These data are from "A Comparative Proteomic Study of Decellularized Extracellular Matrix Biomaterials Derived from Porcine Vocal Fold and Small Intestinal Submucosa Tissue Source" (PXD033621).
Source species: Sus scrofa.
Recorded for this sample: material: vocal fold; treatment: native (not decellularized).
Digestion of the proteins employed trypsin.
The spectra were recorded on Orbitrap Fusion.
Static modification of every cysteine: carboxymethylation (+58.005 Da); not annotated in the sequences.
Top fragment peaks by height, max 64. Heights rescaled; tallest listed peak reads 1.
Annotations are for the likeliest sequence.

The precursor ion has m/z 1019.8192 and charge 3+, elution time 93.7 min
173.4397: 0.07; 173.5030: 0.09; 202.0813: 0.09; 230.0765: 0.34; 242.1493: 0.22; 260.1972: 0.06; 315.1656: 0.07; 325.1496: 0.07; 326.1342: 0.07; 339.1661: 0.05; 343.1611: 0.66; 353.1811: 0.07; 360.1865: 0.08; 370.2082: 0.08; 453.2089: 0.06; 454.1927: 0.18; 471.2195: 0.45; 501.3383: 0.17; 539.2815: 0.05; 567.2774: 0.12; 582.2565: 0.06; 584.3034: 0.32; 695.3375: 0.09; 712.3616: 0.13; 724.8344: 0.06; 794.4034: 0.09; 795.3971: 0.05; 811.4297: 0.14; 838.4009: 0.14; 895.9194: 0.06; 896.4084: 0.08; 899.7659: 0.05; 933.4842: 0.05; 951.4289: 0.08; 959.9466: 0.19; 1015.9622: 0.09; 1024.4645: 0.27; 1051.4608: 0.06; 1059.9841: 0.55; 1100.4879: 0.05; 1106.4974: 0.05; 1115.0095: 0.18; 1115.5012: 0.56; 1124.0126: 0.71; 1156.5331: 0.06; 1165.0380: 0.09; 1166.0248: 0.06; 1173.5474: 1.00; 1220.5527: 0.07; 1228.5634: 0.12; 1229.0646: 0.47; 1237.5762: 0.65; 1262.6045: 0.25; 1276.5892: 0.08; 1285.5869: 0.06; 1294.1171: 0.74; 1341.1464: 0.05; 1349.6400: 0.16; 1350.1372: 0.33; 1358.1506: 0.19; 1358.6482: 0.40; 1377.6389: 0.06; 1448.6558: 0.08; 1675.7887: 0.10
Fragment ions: 202.0813 -> a2, 230.0765 -> b2, 242.1493 -> internal LQ, 260.1972 -> y2, 315.1656 -> a3, 325.1496 -> b3-H2O, 326.1342 -> b3-NH3, 343.1611 -> b3, 370.2082 -> internal QLQ, 453.2089 -> b4-H2O, 454.1927 -> b4-NH3, 471.2195 -> b4, 501.3383 -> y4, 567.2774 -> b5-NH3, 584.3034 -> b5, 695.3375 -> b6-NH3, 712.3616 -> b6, 724.8344 -> y12^2, 794.4034 -> b7-NH3, 811.4297 -> b7, 838.4009 -> y14^2, 895.9194 -> y15^2, 933.4842 -> y7, 951.4289 -> y16-NH3^2, 959.9466 -> y16^2, 1024.4645 -> y17^2, 1051.4608 -> y18-NH3^2, 1059.9841 -> y18^2, 1115.0095 -> y19-H2O^2, 1115.5012 -> y19-NH3^2, 1124.0126 -> y19^2, 1165.0380 -> y20-NH3^2, 1173.5474 -> y20^2, 1228.5634 -> y21-H2O^2, 1229.0646 -> y21-NH3^2, 1237.5762 -> y21^2, 1262.6045 -> y10, 1294.1171 -> y22^2, 1349.6400 -> y23-NH3^2, 1350.1372 -> y23-NH3^2 isotope, 1358.1506 -> y23^2, 1358.6482 -> y23^2 isotope, 1377.6389 -> y11, 1448.6558 -> y12, 1675.7887 -> y14
Proposed sequence: NDLQLQVQAEQDNLADAEERCDQLIK 99%
Modified residues: only the fixed ones; Monoisotopic mass: 3056.4357 Da; Precursor error: +0.0 ppm; Explained intensity: 90%; Cleavages seen: 17 of 25; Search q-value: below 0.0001; Order not shown by the fragments: N1-D2, N13-L14, A17-E19, R20-D22, Q23-L24, I25-K26